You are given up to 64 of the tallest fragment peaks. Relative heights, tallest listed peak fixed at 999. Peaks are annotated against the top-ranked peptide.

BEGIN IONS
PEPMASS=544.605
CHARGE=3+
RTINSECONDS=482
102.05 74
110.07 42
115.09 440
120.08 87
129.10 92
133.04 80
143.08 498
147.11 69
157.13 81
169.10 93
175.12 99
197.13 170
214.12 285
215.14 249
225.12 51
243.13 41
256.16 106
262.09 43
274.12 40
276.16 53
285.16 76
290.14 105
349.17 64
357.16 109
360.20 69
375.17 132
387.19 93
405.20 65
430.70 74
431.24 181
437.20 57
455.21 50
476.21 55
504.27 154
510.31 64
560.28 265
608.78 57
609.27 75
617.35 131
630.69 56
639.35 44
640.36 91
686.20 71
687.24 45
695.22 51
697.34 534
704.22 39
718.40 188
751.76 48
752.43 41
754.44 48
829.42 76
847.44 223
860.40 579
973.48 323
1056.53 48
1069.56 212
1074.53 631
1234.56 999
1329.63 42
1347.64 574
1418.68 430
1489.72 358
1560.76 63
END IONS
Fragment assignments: 175.12 is y1 +R, 360.20 is y3 +GQ, 431.24 is y4 +A, 560.28 is y5 +E, 697.34 is y6 +H, 349.17 is y6²⁺, 860.40 is y7 +Y, 430.70 is y7²⁺, 973.48 is y8 +L, 1074.53 is y9 +T, 1234.56 is y10 +C(cam), 1347.64 is y11 +L, 1418.68 is y12 +A, 1489.72 is y13 +A, 1560.76 is y14 +A, 143.08 is b2 +AA, 214.12 is b3 +A, 285.16 is b4 +A, 1329.63 is b13, 1056.53 is y9-H2O, 608.78 is y10-H2O²⁺, 609.27 is y10-NH3²⁺, 115.09 is a2, 197.13 is int TL-H2O, 215.14 is int TL, 262.09 is int C(cam)T, 274.12 is int LC(cam), 357.16 is int LC(cam)T-H2O, 375.17 is int LC(cam)T, 102.05 is immonium E, 110.07 is immonium H, 133.04 is immonium C(cam)
Ranking:
* AAAALC(cam)TLYHEAGQR (confidence 99%)
Modifications: carbamidomethylation on C6 | Molecular formula: C69H110N22O22S | Share of listed intensity explained: 74% | Cleavages seen: 14 of 14 | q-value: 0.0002 | Measured neutral mass: 1630.793 Da

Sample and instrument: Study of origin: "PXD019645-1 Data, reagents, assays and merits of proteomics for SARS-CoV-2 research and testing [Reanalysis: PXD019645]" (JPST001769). The digestion used trypsin. Instrument | Orbitrap Fusion Lumos.